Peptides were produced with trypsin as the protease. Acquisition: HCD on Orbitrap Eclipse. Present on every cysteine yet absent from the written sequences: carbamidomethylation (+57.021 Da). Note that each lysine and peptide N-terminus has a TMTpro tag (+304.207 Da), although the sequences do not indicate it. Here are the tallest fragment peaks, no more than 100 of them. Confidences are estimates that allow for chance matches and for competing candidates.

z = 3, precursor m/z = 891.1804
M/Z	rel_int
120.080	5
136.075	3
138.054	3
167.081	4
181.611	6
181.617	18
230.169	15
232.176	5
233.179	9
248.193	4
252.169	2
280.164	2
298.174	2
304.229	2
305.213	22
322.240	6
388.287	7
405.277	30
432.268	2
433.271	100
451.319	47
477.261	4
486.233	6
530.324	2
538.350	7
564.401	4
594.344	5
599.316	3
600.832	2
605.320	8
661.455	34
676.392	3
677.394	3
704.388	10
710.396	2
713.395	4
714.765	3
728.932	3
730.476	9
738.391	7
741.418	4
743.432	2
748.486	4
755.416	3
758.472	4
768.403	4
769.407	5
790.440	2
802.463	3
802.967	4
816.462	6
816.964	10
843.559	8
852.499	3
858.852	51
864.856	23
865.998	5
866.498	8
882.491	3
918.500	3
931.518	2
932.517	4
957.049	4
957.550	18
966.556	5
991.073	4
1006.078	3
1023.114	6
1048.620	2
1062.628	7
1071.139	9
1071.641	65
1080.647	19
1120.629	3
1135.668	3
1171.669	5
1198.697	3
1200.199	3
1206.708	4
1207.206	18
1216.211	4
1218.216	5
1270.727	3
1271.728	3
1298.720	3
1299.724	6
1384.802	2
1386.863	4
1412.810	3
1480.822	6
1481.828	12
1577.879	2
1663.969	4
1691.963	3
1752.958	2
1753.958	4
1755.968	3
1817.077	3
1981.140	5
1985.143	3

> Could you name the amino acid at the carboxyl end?
K = lysine.

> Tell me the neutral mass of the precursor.
2670.519 Da, from (m/z − 1.00728) × 3.

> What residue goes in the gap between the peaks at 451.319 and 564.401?
The gap comes to 113.082. The residue that fits is leucine or isoleucine (L/I), residue mass 113.084.

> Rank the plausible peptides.
QPPYQLRPSLFVLS[Phospho]PIK (0.90) or QPPYQLRPS[Phospho]LFVLSPIK (0.10)
Too few site-determining ions to place the modification firmly.

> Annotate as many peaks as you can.
120.080 (F immonium), 136.075 (Y immonium), 280.164 (internal PSL-H2O), 298.174 (internal PSL), 305.213 (intact tag), 405.277 (a1), 433.271 (b1), 451.319 (y1), 486.233 (internal PPYQ), 530.324 (b2), 564.401 (y2), 594.344 (b7 2+), 599.316 (internal PPYQL), 661.455 (y3), 730.476 (y4-H3PO4), 755.416 (internal PPYQLR), 790.440 (b4), 816.462 (b11 2+), 816.964 (b11 2+ iso1), 843.559 (y5-H3PO4), 865.998 (b12 2+), 866.498 (b12 2+ iso1), 918.500 (b5), 957.049 (b14-H3PO4 2+), 1071.139 (y16-H3PO4 2+), 1386.863 (y10-H3PO4)

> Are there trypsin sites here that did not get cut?
None.